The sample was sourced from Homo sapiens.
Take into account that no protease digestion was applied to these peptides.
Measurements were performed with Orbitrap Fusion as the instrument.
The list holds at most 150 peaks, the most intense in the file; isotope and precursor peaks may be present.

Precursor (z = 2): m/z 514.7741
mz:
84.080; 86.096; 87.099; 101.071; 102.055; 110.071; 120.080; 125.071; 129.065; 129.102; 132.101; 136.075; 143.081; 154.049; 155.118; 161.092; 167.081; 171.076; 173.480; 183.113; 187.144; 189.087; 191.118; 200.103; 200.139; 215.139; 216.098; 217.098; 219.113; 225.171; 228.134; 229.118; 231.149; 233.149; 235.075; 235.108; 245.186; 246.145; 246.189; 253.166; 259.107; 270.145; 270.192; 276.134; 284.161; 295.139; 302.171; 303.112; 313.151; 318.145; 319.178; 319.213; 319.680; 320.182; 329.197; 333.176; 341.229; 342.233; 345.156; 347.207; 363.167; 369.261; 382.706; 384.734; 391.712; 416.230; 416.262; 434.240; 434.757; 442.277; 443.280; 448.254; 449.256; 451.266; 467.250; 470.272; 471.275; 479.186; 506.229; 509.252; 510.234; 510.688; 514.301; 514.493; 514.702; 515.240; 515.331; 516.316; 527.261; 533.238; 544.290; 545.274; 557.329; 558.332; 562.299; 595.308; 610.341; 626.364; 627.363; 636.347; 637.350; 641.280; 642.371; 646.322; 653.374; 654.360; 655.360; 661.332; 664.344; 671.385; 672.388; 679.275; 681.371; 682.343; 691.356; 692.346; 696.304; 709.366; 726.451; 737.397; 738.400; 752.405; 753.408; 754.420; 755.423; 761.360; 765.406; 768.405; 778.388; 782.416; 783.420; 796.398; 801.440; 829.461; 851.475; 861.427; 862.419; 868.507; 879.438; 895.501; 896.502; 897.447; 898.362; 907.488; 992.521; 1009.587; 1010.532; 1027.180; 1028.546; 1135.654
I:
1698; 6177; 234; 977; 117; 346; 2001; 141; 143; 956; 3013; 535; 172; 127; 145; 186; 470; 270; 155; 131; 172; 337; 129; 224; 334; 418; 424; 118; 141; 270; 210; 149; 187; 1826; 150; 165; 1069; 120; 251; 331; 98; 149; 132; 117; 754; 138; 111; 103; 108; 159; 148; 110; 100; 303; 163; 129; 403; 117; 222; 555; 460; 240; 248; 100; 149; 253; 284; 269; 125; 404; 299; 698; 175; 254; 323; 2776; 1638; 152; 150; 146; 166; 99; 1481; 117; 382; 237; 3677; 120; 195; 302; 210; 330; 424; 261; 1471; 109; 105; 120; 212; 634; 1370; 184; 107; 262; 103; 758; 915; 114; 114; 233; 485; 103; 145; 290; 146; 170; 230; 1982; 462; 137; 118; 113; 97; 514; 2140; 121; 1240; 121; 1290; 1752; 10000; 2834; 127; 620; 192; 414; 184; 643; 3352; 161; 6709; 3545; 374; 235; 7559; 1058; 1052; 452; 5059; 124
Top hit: KAFSQFSTL
Confidence: 99%
Formula: C48H73N11O14
Monoisotopic mass: 1027.5338 Da
Mass error: -0.2 ppm
Intensity explained: 37%
Bond coverage: 7 of 8
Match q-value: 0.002
Residues whose order the peaks leave open: K1-A2
Fragment matches:
84.08 → imm(K-NH3)
86.10 → imm(L/I)
87.10 → imm(L/I) 13C
101.07 → imm(Q)
120.08 → imm(F)
132.10 → y1
183.11 → b2-NH3
200.14 → b2
215.14 → y2-H2O
233.15 → y2
302.17 → y3-H2O
319.21 → a3
320.18 → y3
329.20 → b3-H2O
345.16 → int(FSQ-H2O)
347.21 → b3
363.17 → int(FSQ)
416.23 → b4-H2O
434.24 → b4
467.25 → y4
510.23 → int(FSQF)
544.29 → b5-H2O
545.27 → b5-NH3
562.30 → b5
595.31 → y5
681.37 → a6
682.34 → y6
691.36 → b6-H2O
692.35 → b6-NH3
709.37 → b6
768.41 → a7
778.39 → b7-H2O
796.40 → b7
879.44 → b8-H2O
897.45 → b8
1028.55 → precursor